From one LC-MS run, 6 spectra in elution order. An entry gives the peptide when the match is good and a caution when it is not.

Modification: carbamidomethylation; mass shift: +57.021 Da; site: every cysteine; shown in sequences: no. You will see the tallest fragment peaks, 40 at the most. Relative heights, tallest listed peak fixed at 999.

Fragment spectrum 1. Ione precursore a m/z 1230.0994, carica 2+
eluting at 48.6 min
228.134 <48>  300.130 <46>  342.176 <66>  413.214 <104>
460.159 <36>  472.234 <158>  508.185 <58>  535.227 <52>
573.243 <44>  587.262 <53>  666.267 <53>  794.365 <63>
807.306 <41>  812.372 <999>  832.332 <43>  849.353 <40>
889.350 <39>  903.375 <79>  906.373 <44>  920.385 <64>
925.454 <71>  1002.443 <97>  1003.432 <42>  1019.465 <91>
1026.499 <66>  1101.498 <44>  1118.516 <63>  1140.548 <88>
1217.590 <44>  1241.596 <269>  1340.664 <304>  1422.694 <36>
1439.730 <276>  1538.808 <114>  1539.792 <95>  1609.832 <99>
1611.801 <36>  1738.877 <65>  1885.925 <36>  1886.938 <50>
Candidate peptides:
  INNACFEAVVVTNTIPQDGHMK via the M+1 peak (very strong, 99%)
Molecular formula: C105H168N30O34S2; Calculated mass: 2457.1781 Da; Explained intensity: 93%; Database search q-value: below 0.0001; Protein match: ribose-phosphate diphosphokinase (PSYICH_LOCUS4971, A0A9P0CKQ8); Species: Psylliodes chrysocephalus; Neutral mass: 2458.184 Da (M+1 peak)
Fragment matches:
y4: 472.234
y5: 587.262
y7: 812.372
y8: 925.454
y9: 1026.499
y10: 1140.548
y11: 1241.596
y12: 1340.664
y13: 1439.730
y14: 1538.808
y15: 1609.832
y16: 1738.877
y17: 1885.925
b2: 228.134
b3: 342.176
b4: 413.214
b5: 573.243
b7: 849.353
b8: 920.385
b9: 1019.465
b10: 1118.516
b11: 1217.590
y7-H2O: 794.365
y13-NH3: 1422.694
b7-NH3: 832.332
b8-NH3: 903.375
b9-NH3: 1002.443
b10-NH3: 1101.498
int NNA: 300.130
int NNAC: 460.159
int ACFE: 508.185
int PQDGH: 535.227
int PQDGHM: 666.267
y17 isotope: 1886.938

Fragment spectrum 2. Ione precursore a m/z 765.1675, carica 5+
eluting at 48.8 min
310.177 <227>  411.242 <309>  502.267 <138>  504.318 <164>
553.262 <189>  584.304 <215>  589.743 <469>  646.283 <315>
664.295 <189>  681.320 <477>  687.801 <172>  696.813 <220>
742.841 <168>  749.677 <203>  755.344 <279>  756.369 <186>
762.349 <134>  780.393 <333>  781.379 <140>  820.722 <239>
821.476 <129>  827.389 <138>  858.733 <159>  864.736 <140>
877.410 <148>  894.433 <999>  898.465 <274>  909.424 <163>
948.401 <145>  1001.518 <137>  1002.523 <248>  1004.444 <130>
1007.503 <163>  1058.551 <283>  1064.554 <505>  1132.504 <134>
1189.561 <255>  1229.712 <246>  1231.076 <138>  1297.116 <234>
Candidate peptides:
  THSDAGHGSVNDITYSN[+0.9840]IHLSGITNYGINVQQDYK via the M+2 peak (weak, 45%)
  THSDAGHGSVNDITYSNIHLSGITNYGINVQQDYK via the M+3 peak (weak, 45%)
The 1 Da shift has two readings: isotope or deamidation.
Neutral mass: 3820.801 Da (M+2 peak)
Fragment matches under the best match:
y2: 310.177
y4: 553.262
y5: 681.320
y6: 780.393
y7: 894.433
y8: 1007.503
y9: 1064.554
b12^2+: 589.743
b13^2+: 646.283
b14^2+: 696.813
b19^2+: 1004.444
b23^2+: 1189.561
b25^2+: 1297.116
y5-NH3: 664.295
y7-NH3: 877.410
b14-H2O^2+: 687.801
b24-H2O^2+: 1231.076

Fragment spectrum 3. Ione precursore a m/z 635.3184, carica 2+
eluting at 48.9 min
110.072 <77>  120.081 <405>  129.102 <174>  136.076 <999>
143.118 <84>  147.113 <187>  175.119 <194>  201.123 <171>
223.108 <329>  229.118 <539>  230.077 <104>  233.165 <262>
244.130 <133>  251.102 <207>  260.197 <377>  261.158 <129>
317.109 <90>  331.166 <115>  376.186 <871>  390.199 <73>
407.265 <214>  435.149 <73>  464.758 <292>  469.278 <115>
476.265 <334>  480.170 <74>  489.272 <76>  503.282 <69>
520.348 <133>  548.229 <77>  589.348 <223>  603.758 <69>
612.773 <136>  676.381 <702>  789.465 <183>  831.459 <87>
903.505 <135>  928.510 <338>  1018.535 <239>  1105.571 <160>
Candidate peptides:
  YSDNLSLGMLR via the M+1 peak (very strong, 99%)
Molecular formula: C54H89N15O18S; Calculated mass: 1267.6231 Da; Explained intensity: 45%; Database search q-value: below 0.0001; Protein match: Transmembrane 9 superfamily member (PSYICH_LOCUS4068, A0A9P0CN25); Species: Psylliodes chrysocephalus; Neutral mass: 1268.622 Da (M+1 peak)
Fragment matches:
y1: 175.119
y4: 476.265
y5: 589.348
y6: 676.381
y7: 789.465
y8: 903.505
y9: 1018.535
y10: 1105.571
b2: 251.102
b4: 480.170
a2: 223.108
int LS: 201.123
int DN: 230.077
int SDN: 317.109
imm Y: 136.076

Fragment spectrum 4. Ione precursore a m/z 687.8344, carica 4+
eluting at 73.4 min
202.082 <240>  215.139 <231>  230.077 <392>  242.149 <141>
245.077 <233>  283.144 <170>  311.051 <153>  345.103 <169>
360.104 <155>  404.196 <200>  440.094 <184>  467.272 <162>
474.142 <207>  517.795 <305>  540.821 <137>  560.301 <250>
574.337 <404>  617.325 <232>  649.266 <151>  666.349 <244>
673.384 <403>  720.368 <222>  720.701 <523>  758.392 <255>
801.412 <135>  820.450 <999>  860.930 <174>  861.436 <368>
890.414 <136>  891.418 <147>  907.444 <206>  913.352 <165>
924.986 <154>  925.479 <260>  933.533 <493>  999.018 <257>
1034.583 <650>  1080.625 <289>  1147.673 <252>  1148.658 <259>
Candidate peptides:
  NDDEIYFKDDDEVLTIFLRPCK via the M+3 peak (very strong, 99%)
Molecular formula: C122H185N29O41S; Calculated mass: 2744.3003 Da; Explained intensity: 70%; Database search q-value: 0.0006; Protein match: CRAL-TRIO domain-containing protein (PSYICH_LOCUS7455, A0A9P0GCG0); Species: Psylliodes chrysocephalus; Neutral mass: 2747.308 Da (M+3 peak)
Fragment matches:
y3: 404.196
y4: 560.301
y5: 673.384
y6: 820.450
y7: 933.533
y7^2+: 467.272
y8: 1034.583
y8^2+: 517.795
y9: 1147.673
y9^2+: 574.337
y14^2+: 860.930
y15^2+: 924.986
y17^3+: 720.368
b2: 230.077
b3: 345.103
b4: 474.142
a2: 202.082
int LT: 215.139
int DE: 245.077
int DDE: 360.104
y17^3+ isotope: 720.701
y14^2+ isotope: 861.436
y15^2+ isotope: 925.479

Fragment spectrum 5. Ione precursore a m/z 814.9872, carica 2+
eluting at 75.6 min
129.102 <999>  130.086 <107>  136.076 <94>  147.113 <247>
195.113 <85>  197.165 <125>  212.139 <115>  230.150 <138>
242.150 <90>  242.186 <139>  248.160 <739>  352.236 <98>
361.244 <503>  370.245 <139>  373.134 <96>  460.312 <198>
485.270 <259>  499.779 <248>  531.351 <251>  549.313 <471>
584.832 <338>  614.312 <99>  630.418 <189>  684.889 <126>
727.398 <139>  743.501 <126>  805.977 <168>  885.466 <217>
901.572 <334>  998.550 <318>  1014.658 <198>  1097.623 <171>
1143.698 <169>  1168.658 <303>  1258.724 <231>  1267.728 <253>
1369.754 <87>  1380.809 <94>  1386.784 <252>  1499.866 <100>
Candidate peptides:
  KIQDELSAIVAVITK via the M+1 peak (very strong, 99%)
Molecular formula: C73H130N18O23; Calculated mass: 1626.9556 Da; Explained intensity: 95%; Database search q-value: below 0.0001; Protein match: N-acetylneuraminate lyase (PSYICH_LOCUS7811, A0A9P0CSU4); Species: Psylliodes chrysocephalus; Neutral mass: 1627.960 Da (M+1 peak)
Fragment matches:
y1: 147.113
y2: 248.160
y3: 361.244
y4: 460.312
y5: 531.351
y6: 630.418
y7: 743.501
y9: 901.572
y10: 1014.658
y11: 1143.698
y12: 1258.724
y13: 1386.784
y14: 1499.866
b2: 242.186
b3: 370.245
b4: 485.270
b5: 614.312
b6: 727.398
b8: 885.466
b9: 998.550
b9^2+: 499.779
b10: 1097.623
b10^2+: 549.313
b11: 1168.658
b11^2+: 584.832
b12: 1267.728
b13: 1380.809
y1-H2O: 129.102
y1-NH3: 130.086
y2-H2O: 230.150
y13-NH3: 1369.754
y13-H2O^2+: 684.889
b3-H2O: 352.236
parent-NH3^2+: 805.977
int IQ: 242.150
int QDE: 373.134

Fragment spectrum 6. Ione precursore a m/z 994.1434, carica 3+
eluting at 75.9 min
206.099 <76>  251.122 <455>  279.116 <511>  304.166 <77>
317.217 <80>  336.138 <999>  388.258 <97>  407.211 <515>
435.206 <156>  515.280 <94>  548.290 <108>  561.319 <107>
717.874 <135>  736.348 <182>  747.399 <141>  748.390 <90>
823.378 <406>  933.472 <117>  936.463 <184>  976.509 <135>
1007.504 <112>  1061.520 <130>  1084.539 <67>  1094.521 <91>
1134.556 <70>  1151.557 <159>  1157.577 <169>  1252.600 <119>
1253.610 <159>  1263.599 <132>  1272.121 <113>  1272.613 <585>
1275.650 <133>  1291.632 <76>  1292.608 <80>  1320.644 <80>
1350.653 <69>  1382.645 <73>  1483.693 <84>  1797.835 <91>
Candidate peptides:
  MFGVPVIN[+0.9840]HWWQTETGSAISGMCAGLK via the M+2 peak (weak, 55%)
  MFGVPVINHWWQ[+0.9840]TETGSAISGMCAGLK via the M+2 peak (very weak, 30%)
  MFGVPVINHWWQTETGSAISGMCAGLK via the M+3 peak (very weak, 5%)
The 1 Da shift has two readings: isotope or deamidation.
Protein match: Acyl-CoA synthetase short-chain family member 3, mitochondrial (PSYICH_LOCUS15349, A0A9P0DCD3); Species: Psylliodes chrysocephalus; Neutral mass: 2979.408 Da (M+2 peak)
Fragment matches under the best match:
y3: 317.217
y4: 388.258
y5: 548.290
y7: 736.348
y8: 823.378
y9: 936.463
y10: 1007.504
y11: 1094.521
y12: 1151.557
y13: 1252.600
y23^2+: 1272.613
y25^2+: 1350.653
b2: 279.116
b3: 336.138
b4: 435.206
y23-H2O^2+: 1263.599
a2: 251.122
a4: 407.211
int FGV: 304.166
y13 isotope: 1253.610

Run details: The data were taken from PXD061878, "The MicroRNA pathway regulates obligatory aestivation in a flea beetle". Species sampled: Psylliodes chrysocephalus. Experimental condition: material: whole body, adult females (pool of 4). Proteins were proteolysed with trypsin. The instrument in this experiment was Q Exactive; ions were fragmented by HCD.